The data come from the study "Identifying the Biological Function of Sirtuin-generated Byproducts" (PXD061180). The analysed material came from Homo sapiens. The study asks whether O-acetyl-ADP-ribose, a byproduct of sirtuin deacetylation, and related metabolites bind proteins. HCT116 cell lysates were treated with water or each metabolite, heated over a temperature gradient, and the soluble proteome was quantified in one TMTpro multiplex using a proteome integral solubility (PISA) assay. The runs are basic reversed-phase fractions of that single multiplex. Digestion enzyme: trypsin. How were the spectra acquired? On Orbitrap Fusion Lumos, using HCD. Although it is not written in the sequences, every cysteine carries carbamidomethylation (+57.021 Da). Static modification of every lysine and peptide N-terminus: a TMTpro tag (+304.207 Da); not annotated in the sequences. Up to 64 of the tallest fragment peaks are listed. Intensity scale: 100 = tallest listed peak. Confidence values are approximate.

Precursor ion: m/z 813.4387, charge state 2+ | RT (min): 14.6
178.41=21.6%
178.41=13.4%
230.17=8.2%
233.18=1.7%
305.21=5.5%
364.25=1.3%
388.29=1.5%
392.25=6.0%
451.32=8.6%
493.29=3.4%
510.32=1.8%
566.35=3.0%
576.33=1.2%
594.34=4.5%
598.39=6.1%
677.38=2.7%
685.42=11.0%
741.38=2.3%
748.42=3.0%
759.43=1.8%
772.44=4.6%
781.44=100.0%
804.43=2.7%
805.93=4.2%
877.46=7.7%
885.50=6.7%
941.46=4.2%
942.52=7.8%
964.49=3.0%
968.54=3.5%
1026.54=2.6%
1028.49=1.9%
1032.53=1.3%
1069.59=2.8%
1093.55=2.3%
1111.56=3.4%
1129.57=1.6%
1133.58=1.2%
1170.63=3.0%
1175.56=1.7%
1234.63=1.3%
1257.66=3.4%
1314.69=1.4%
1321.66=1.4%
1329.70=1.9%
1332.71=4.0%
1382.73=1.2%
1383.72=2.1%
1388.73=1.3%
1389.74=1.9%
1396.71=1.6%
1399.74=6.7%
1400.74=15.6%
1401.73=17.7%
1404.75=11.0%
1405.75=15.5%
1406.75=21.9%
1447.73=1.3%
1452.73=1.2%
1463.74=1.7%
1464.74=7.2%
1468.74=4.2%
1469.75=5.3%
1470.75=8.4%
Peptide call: STTM[Oxidation]AESFK [almost certain]
Formula: C58[13C]14H118N12[15N]4O23S
Calculated monoisotopic mass: 1624.8628 Da
Precursor mass error: +0.1 ppm
Explained intensity: 49%
Bonds covered: 7 of 8
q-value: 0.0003
Neutral mass: 1624.863 Da
Cleavage: one end was not made by the enzyme
Stretches of unproven order: A5-E6
Peaks accounted for:
305.21 whole tag
364.25 a1
392.25 b1
451.32 y1
493.29 b2
566.35 a3
576.33 b3-H2O
594.34 b3
598.39 y2
677.38 b4-CH4SO
685.42 y3
741.38 b4
748.42 b5-CH4SO
781.44 p-CH4SO^2
804.43 p-H2O^2
877.46 b6-CH4SO
885.50 y5
941.46 b6
964.49 b7-CH4SO
968.54 y6-CH4SO
1028.49 b7
1032.53 y6
1069.59 y7-CH4SO
1111.56 b8-CH4SO
1133.58 y7
1170.63 y8-CH4SO
1175.56 b8
1234.63 y8